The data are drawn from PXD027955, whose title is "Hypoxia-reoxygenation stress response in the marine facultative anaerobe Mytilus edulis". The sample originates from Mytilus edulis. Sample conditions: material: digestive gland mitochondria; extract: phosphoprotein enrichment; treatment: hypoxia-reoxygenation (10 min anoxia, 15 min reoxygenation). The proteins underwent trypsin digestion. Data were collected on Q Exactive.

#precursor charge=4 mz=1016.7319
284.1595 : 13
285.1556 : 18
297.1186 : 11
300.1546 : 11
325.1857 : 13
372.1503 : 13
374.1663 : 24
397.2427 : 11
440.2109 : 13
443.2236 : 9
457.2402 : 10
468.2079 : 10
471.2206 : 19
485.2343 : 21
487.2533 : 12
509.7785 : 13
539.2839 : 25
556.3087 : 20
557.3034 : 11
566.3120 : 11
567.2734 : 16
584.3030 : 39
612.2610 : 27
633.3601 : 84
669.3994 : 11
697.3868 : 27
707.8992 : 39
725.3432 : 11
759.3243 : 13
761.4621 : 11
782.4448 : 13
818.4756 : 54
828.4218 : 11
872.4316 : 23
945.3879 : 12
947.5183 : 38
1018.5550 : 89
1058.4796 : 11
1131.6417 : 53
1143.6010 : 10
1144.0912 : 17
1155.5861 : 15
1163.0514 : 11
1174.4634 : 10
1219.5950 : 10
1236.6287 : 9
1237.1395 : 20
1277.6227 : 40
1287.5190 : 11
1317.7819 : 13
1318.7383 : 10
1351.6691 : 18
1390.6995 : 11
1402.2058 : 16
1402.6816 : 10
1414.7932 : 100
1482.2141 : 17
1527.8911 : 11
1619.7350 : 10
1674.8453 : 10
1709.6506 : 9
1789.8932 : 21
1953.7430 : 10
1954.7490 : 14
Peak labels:
* 284.1595 = PSV internal
* 285.1556 = GQV internal
* 300.1546 = b3
* 372.1503 = GEGQ internal
* 397.2427 = IPSV internal
* 457.2402 = a5
* 468.2079 = b5-NH3
* 485.2343 = b5
* 487.2533 = PFEI internal
* 509.7785 = y9++
* 556.3087 = a6
* 567.2734 = b6-NH3
* 584.3030 = b6
* 633.3601 = y5
* 697.3868 = b7
* 707.8992 = y13++
* 818.4756 = y7
* 828.4218 = b8
* 947.5183 = y8
* 1018.5550 = y9
* 1131.6417 = y10
* 1143.6010 = y21++
* 1236.6287 = y22++
* 1237.1395 = y22++ isotope
* 1414.7932 = y13
Matches:
1. IGEGQVIMNC[+57.0215]C[+57.0215]TGGDWGEEEKADIPSVIAEGKPFEIK (high)
Chemical formula: C175H275N45O60S3
Monoisotopic mass: 4062.9013 Da
Intensity explained: 57%
Cleavages seen: 13 of 36
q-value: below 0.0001
From protein: Galectin (MEDL_2536, A0A8S3PW57)
Taxon: Mytilus edulis